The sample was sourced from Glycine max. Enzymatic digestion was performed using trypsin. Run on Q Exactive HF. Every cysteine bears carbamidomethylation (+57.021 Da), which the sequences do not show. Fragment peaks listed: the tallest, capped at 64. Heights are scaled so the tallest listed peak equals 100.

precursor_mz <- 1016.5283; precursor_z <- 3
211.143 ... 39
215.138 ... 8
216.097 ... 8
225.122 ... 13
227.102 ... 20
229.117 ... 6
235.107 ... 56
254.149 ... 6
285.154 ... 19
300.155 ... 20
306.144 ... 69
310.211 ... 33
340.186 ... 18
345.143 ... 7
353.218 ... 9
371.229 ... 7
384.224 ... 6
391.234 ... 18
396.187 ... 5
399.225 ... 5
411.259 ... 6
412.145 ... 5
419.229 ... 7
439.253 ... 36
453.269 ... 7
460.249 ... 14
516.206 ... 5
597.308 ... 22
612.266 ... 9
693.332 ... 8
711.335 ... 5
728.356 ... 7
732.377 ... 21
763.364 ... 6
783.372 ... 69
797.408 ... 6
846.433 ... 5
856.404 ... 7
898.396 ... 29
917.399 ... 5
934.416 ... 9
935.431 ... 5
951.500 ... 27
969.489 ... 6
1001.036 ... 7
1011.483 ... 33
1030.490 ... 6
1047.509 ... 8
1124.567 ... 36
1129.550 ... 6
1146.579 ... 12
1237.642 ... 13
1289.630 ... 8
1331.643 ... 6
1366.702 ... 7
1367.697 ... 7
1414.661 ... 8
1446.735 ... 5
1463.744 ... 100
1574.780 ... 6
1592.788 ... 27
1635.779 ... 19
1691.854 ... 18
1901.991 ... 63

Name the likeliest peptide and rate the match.
1. YAAISQENGLVPIVEPEILLDGEHGIDR (0.99)

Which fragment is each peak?
211.143 -> internal PI, 216.097 -> internal SQ, 227.102 -> internal EP, 229.117 -> internal VE, 235.107 -> b2, 285.154 -> internal NGL, 306.144 -> b3, 310.211 -> internal LVP, 340.186 -> internal PEI, 345.143 -> internal SQE, 384.224 -> internal NGLV, 391.234 -> a4, 399.225 -> internal LLDG, 419.229 -> b4, 439.253 -> internal PIVE, 453.269 -> internal PEIL, 460.249 -> y4, 597.308 -> y5, 732.377 -> y13++, 763.364 -> b7, 783.372 -> y7, 846.433 -> y15++, 898.396 -> y8, 917.399 -> b9-NH3, 934.416 -> b9, 951.500 -> y17++, 1001.036 -> y18++, 1011.483 -> y9, 1030.490 -> b10-NH3, 1047.509 -> b10, 1124.567 -> y10, 1129.550 -> b11-NH3, 1146.579 -> b11, 1237.642 -> y11, 1366.702 -> y12, 1367.697 -> y12 13C, 1463.744 -> y13, 1574.780 -> y14-H2O, 1592.788 -> y14, 1691.854 -> y15, 1901.991 -> y17

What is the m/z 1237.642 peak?
The ion y11 gives the peak at m/z 1237.642; it corresponds to the last 11 residues (ILLDGEHGIDR), charge 1+.

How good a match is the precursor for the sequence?
m/z calculated: 1016.5277. Resulting error: +0.6 ppm.